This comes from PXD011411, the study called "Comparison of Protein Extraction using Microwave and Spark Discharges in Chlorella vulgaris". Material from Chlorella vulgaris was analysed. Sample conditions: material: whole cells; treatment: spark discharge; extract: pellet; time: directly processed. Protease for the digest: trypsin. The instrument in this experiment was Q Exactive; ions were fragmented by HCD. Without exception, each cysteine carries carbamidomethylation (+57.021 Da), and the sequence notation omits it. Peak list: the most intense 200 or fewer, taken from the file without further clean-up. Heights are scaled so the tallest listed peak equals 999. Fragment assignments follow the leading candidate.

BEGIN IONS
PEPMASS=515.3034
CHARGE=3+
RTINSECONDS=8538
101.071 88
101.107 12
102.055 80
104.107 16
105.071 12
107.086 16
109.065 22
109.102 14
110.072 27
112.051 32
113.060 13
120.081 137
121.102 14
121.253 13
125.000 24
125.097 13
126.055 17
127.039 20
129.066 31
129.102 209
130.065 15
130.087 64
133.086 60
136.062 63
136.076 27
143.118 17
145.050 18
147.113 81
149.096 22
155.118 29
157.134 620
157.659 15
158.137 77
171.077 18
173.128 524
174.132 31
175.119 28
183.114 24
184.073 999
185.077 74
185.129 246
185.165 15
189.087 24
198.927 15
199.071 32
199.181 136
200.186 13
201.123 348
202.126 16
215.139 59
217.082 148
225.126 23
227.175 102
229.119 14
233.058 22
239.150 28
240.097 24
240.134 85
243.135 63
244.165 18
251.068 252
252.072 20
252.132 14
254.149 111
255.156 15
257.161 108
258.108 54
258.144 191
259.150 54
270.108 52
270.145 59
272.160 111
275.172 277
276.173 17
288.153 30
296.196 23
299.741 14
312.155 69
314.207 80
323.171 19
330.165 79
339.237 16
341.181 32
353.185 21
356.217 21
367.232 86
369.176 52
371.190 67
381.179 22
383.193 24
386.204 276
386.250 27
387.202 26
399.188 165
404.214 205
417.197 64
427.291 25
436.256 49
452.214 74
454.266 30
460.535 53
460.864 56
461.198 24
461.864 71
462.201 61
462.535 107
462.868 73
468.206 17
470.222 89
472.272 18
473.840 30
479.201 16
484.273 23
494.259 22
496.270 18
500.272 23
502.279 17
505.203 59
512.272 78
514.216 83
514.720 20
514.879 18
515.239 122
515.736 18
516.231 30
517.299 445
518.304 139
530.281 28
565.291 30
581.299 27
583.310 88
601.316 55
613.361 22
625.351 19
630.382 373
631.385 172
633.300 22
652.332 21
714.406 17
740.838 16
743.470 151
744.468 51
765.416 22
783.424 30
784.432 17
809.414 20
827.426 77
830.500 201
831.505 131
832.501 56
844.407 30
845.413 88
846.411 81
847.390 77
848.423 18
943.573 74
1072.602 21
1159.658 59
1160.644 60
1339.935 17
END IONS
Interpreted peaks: imm. Q = 101.071, imm. K = 101.107, imm. E = 102.055, y1-H2O = 129.102, y1-NH3 = 130.087, y1 = 147.113, a2 = 157.134, a2 M+1 = 158.137, b2 = 185.129, a3 = 244.165, b3-H2O = 254.149, b3-H2O M+1 = 255.156, y2-H2O = 257.161, y2-NH3 = 258.144, y2-NH3 M+1 = 259.150, b3 = 272.160, y2 = 275.172, y2 M+1 = 276.173, int(LSL-H2O) = 296.196, int(LSE-H2O) = 312.155, int(LSL) = 314.207, int(LSE) = 330.165, int(LEQ-H2O) = 353.185, int(LLE) = 356.217, b4-H2O = 367.232, int(LEQ) = 371.190, y3-H2O = 386.204, y3 = 404.214, int(SLSE) = 417.197, int(ISLL) = 427.291, b5-H2O = 454.266, b5 = 472.272, y4-NH3 = 500.272, y4 = 517.299, y4 M+1 = 518.304, b6-H2O = 583.310, b6 = 601.316, y5-NH3 = 613.361, y5 = 630.382, y5 M+1 = 631.385, b7 = 714.406, y6 = 743.470, y6 M+1 = 744.468, b8-H2O = 783.424, b8-H2O M+1 = 784.432, y7 = 830.500, y7 M+1 = 831.505, y7 M+2 = 832.501, y10 = 1159.658
Likeliest peptide: ALSLSEISLLLEQK
Confidence in the match: confident, 99%
PTMs: none; Molecular formula: C69H122N16O23; Calculated mass: 1542.8869 Da; Explained intensity: 46%; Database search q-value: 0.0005; Protein match: ATP synthase subunit alpha (atp1, A0A650ANL6); Protein positions: 2-15; Protein's organism: Chlorella vulgaris; Precursor neutral mass: 1542.888 Da